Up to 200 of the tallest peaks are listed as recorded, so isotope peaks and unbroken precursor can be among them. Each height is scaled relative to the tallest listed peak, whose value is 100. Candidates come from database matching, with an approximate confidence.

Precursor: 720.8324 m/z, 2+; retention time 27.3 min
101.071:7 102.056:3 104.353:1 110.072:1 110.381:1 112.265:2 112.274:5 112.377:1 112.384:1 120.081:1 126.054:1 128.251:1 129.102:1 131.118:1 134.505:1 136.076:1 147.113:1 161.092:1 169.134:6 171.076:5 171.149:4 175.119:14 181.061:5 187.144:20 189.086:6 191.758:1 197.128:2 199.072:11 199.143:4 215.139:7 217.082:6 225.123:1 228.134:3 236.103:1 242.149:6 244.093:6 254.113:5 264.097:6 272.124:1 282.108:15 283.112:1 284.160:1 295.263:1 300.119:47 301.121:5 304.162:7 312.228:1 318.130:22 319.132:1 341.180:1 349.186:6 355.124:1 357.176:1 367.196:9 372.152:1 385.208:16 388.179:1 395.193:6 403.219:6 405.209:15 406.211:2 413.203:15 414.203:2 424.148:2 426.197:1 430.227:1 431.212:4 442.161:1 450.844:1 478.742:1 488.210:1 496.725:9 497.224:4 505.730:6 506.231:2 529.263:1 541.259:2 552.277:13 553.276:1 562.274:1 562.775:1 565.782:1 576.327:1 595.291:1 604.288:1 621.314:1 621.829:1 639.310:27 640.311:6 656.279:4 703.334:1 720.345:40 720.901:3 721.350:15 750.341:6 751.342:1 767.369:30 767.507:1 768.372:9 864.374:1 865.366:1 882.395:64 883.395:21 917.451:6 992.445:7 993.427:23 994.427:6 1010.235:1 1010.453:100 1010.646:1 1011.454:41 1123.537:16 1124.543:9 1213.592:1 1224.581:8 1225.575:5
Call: ESTIQDQSFTER
How sure: very strong
Theoretical neutral mass: 1439.6529 Da | Intensity explained: 75% | Bond coverage: 10 of 11 | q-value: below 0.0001 | Protein's organism: Paracoccus denitrificans
Interpreted peaks: 175.119: y1 | 304.162: y2 | 405.209: y3 | 552.277: y4 | 639.310: y5 | 767.369: y6 | 882.395: y7 | 1010.453: y8 | 505.730: y8++ | 1123.537: y9 | 562.274: y9++ | 1224.581: y10 | 217.082: b2 | 318.130: b3 | 431.212: b4 | 388.179: y3-NH3 | 750.341: y6-NH3 | 865.366: y7-NH3 | 992.445: y8-H2O | 993.427: y8-NH3 | 496.725: y8-H2O++ | 604.288: y10-NH3++ | 199.072: b2-H2O | 300.119: b3-H2O | 413.203: b4-H2O | 541.259: b5-H2O | 102.056: a1 | 189.086: a2 | 403.219: a4 | 187.144: int TI-CO | 197.128: int TI-H2O | 215.139: int TI | 242.149: int IQ | 244.093: int QD | 357.176: int IQD | 372.152: int QDQ | 430.227: int STIQ | 101.071: Imm-Q | 120.081: Imm-F | 301.121: b3-H2O 13C | 319.132: b3 13C | 406.211: y3 13C | 414.203: b4-H2O 13C | 497.224: y8-H2O++ 13C | 506.231: y8++ 13C | 553.276: y4 13C | 562.775: y9++ 13C | 640.311: y5 13C | 751.342: y6-NH3 13C | 768.372: y6 13C | 883.395: y7 13C | 994.427: y8-NH3 13C | 1011.454: y8 13C | 1124.543: y9 13C | 1225.575: y10 13C

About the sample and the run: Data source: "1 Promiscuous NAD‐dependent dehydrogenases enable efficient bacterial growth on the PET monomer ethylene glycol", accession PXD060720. Species sampled: Paracoccus denitrificans SD1. Recorded for this sample: material: cells. Proteins were proteolysed with trypsin. These are HCD spectra acquired on Orbitrap Exploris 480.